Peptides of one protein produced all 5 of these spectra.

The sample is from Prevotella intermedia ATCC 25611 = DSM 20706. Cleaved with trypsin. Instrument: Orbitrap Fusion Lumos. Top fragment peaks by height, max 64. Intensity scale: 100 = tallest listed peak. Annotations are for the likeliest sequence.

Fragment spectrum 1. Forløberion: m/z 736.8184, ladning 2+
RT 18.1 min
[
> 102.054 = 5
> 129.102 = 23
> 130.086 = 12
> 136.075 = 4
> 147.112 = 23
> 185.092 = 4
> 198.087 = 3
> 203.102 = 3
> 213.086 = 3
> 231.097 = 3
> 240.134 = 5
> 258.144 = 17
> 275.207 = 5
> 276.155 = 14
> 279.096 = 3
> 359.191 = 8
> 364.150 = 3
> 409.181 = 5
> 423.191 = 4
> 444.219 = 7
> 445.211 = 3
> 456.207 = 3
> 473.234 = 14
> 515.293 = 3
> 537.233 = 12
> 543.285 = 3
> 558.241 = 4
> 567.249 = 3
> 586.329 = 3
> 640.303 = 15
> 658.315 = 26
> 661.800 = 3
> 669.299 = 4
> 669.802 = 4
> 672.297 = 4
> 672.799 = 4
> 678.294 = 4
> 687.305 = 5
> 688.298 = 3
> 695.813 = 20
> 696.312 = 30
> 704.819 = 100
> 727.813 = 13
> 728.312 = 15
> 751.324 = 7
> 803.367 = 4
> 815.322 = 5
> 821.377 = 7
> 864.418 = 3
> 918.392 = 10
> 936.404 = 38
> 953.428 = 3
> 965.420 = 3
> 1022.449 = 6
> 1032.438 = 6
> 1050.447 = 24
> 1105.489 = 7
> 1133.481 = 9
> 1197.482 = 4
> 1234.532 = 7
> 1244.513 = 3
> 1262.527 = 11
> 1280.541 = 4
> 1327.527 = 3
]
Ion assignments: 102.054 [a1] | 129.102 [y1-H2O] | 130.086 [y1-NH3] | 136.075 [immonium Y] | 147.112 [y1] | 203.102 [a2] | 213.086 [b2-H2O] | 231.097 [b2] | 258.144 [y2-H2O] | 276.155 [y2] | 279.096 [internal DY] | 359.191 [y3-CH4SO] | 423.191 [y3] | 444.219 [b4] | 473.234 [y4-CH4SO] | 515.293 [a5] | 537.233 [y4] | 543.285 [b5] | 640.303 [b6-H2O] | 658.315 [b6] | 672.297 [y11++] | 672.799 [y11++ iso1] | 704.819 [precursor-CH4SO++] | 727.813 [precursor-H2O++] | 728.312 [precursor-NH3++] | 751.324 [y6-CH4SO] | 803.367 [b7-H2O] | 815.322 [y6] | 821.377 [b7] | 918.392 [b8-H2O] | 936.404 [b8] | 965.420 [y8-CH4SO] | 1022.449 [a9] | 1032.438 [b9-H2O] | 1050.447 [b9] | 1133.481 [b10-CH4SO] | 1197.482 [b10] | 1262.527 [b11-CH4SO]
Top candidate: ETGRVDYDNM[Oxidation]EK (high, 99%)

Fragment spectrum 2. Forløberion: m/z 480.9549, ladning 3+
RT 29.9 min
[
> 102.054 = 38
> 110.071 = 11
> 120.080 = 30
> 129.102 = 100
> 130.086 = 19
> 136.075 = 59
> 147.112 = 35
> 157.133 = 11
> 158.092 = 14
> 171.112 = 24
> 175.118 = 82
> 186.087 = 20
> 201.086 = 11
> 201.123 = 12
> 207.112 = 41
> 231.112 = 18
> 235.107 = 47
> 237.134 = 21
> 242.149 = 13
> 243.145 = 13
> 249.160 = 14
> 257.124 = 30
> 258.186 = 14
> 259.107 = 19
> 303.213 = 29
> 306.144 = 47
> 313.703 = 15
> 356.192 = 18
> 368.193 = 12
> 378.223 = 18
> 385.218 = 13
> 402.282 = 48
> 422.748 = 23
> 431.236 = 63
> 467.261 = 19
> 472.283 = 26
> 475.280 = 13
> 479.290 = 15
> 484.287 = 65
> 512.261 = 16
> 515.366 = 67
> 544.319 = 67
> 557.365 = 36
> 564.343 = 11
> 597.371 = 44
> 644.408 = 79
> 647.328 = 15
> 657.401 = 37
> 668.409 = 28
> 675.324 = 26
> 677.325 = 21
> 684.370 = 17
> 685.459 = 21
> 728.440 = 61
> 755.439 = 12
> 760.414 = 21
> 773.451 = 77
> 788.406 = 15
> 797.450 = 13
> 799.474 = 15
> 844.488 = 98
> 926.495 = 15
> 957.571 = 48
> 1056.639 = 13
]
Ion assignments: 102.054 [immonium E] | 158.092 [y1-NH3] | 171.112 [internal AV] | 175.118 [y1] | 186.087 [internal NA] | 201.086 [internal AE] | 242.149 [internal AAV] | 243.145 [b2] | 257.124 [internal NAA] | 258.186 [y4++] | 303.213 [y2] | 313.703 [y5-H2O++] | 356.192 [internal NAAV] | 368.193 [b4-NH3] | 378.223 [y6-H2O++] | 385.218 [b4] | 402.282 [y3] | 422.748 [y7++] | 467.261 [b5-NH3] | 475.280 [precursor-NH3+++] | 479.290 [y8++] | 484.287 [b5] | 515.366 [y4] | 564.343 [y10++] | 597.371 [b6] | 644.408 [y5] | 668.409 [b7] | 755.439 [y6-H2O] | 773.451 [y6] | 797.450 [b8] | 844.488 [y7] | 926.495 [b9] | 957.571 [y8] | 1056.639 [y9]
Top candidate: KNAAVLAEELVKR (high, 99%)
Further peaks fit a co-eluting peptide: YAAILGAGAR, charge 2, m/z 481.77; its peaks: 235.107 [b2] | 306.144 [b3] | 431.236 [y5] | 544.319 [y6] | 657.401 [y7] | 728.440 [y8] | 799.474 [y9]

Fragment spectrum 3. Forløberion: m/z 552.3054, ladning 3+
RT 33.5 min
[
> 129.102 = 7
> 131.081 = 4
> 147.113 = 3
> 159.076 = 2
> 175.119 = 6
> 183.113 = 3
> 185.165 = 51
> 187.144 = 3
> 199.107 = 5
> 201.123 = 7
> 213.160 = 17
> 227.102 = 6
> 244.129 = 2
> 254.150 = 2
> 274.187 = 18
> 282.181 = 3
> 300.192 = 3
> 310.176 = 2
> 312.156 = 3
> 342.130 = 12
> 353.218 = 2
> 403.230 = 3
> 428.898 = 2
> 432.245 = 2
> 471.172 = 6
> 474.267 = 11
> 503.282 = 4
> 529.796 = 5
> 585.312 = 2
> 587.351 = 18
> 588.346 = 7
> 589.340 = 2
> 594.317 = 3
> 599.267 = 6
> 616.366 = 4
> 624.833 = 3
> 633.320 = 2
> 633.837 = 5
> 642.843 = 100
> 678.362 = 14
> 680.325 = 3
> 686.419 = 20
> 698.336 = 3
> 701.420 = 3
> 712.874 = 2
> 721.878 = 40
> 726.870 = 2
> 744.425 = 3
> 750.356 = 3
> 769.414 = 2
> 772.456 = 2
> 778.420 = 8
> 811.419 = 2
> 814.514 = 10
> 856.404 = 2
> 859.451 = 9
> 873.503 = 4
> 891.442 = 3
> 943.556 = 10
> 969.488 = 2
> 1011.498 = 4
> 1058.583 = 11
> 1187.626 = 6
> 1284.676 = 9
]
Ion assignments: 131.081 [internal SA-CO] | 159.076 [internal SA] | 175.119 [y1] | 183.113 [internal LS-H2O] | 185.165 [a2] | 199.107 [internal PE-CO] | 201.123 [internal LS] | 213.160 [b2] | 227.102 [internal PE] | 274.187 [y2] | 282.181 [b3-H2O] | 300.192 [b3] | 342.130 [internal PED] | 353.218 [b4-H2O] | 403.230 [y3] | 471.172 [internal PEDE] | 474.267 [y4] | 529.796 [y9++] | 585.312 [y10-H2O++] | 587.351 [y5] | 594.317 [y10++] | 599.267 [internal PEDEK] | 633.837 [y11-H2O++] | 642.843 [y11++] | 678.362 [y12++] | 686.419 [y6] | 698.336 [internal PEDEKV] | 712.874 [y13-H2O++] | 721.878 [y13++] | 769.414 [y14-H2O++] | 778.420 [y14++] | 814.514 [y7] | 943.556 [y8] | 969.488 [b9] | 1058.583 [y9] | 1187.626 [y10] | 1284.676 [y11]
Top candidate: VLSAPEDEKVIAEVR (high, 99%)
Further peaks fit a co-eluting peptide: SGVDQLADAVK, charge 2, m/z 551.79; its peaks: 147.113 [y1] | 244.129 [b3] | 432.245 [y4] | 503.282 [y5] | 616.366 [y6] | 744.425 [y7] | 859.451 [y8]

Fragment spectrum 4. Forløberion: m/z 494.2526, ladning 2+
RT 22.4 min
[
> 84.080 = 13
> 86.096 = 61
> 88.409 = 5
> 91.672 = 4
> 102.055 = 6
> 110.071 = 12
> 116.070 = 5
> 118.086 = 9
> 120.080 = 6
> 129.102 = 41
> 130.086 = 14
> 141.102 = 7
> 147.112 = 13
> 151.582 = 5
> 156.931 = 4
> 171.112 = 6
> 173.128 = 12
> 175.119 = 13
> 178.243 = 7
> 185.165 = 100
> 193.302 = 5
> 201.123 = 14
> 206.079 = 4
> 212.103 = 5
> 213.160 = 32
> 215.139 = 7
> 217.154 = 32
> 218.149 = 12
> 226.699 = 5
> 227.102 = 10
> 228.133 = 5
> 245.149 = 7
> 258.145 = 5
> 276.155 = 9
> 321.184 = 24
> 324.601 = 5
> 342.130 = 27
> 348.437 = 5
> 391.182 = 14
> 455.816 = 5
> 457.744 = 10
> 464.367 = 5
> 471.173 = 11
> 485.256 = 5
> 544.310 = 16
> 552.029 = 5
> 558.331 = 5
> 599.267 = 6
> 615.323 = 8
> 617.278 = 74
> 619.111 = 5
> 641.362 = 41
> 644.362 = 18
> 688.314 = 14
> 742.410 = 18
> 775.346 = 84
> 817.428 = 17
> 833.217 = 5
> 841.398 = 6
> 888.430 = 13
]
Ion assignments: 84.080 [immonium K-NH3] | 86.096 [immonium L/I] | 102.055 [immonium E] | 129.102 [y1-H2O] | 130.086 [y1-NH3] | 147.112 [y1] | 173.128 [internal LS-CO] | 185.165 [a2] | 201.123 [internal LS] | 213.160 [b2] | 227.102 [internal PE] | 258.145 [y2-H2O] | 276.155 [y2] | 342.130 [internal PED] | 391.182 [y3] | 471.173 [internal PEDE] | 599.267 [y5-H2O] | 617.278 [y5] | 688.314 [y6] | 775.346 [y7] | 841.398 [b8] | 888.430 [y8]
Top candidate: VLSAPEDEK (high, 99%)

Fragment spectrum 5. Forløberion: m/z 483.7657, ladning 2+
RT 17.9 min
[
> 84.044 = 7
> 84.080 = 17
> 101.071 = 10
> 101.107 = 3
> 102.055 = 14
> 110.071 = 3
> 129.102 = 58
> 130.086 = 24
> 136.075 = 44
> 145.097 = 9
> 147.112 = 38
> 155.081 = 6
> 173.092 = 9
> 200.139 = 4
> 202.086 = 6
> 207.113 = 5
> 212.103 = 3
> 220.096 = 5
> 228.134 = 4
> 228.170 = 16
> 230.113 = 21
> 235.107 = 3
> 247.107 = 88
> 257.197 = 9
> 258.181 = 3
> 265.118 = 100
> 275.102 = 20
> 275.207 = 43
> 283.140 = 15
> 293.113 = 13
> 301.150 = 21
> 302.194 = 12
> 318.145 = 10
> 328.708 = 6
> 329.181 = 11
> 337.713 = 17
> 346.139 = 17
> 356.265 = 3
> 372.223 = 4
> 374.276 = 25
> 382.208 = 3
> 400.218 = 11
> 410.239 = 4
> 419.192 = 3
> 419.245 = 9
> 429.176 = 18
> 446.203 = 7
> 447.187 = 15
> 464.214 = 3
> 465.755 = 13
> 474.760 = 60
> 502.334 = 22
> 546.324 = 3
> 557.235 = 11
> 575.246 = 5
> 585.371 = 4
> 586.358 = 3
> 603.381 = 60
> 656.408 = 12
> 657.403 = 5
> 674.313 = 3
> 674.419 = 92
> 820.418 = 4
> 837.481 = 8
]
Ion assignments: 84.044 [immonium E-H2O] | 84.080 [immonium K-NH3] | 101.071 [immonium Q] | 101.107 [immonium K] | 102.055 [a1] | 129.102 [y1-H2O] | 130.086 [y1-NH3] | 136.075 [immonium Y] | 145.097 [internal AT-CO] | 147.112 [y1] | 155.081 [internal AT-H2O] | 173.092 [internal AT] | 200.139 [internal QV-CO] | 207.113 [internal YA-CO] | 212.103 [internal TQ-H2O] | 228.134 [internal QV] | 228.170 [internal VK] | 230.113 [internal TQ] | 235.107 [internal YA] | 257.197 [y2-H2O] | 258.181 [y2-NH3] | 265.118 [a2] | 275.102 [b2-H2O] | 275.207 [y2] | 283.140 [internal ATQ-H2O] | 293.113 [b2] | 301.150 [internal ATQ] | 302.194 [y5++] | 328.708 [y6-H2O++] | 329.181 [internal TQV] | 337.713 [y6++] | 346.139 [b3-H2O] | 356.265 [y3-H2O] | 374.276 [y3] | 400.218 [internal ATQV] | 410.239 [y7-H2O++] | 419.245 [y7++] | 447.187 [b4-H2O] | 464.214 [internal YATQ] | 474.760 [precursor-H2O++] | 502.334 [y4] | 575.246 [b5-H2O] | 585.371 [y5-H2O] | 586.358 [y5-NH3] | 603.381 [y5] | 656.408 [y6-H2O] | 674.313 [b6-H2O] | 674.419 [y6] | 820.418 [b7] | 837.481 [y7]
Top candidate: EYATQVKK (high, 99%)

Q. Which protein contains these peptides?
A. Serine hydroxymethyltransferase (glyA, A0A2G8I1R4).

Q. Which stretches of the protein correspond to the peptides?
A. ETGRVDYDNMEK (142-153), EYATQVKK (292-299), KNAAVLAEELVKR (299-311), VLSAPEDEK (397-405), VLSAPEDEKVIAEVR (397-411).

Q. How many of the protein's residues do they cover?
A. The peptides include 47 of the 426 residues of the protein (11%).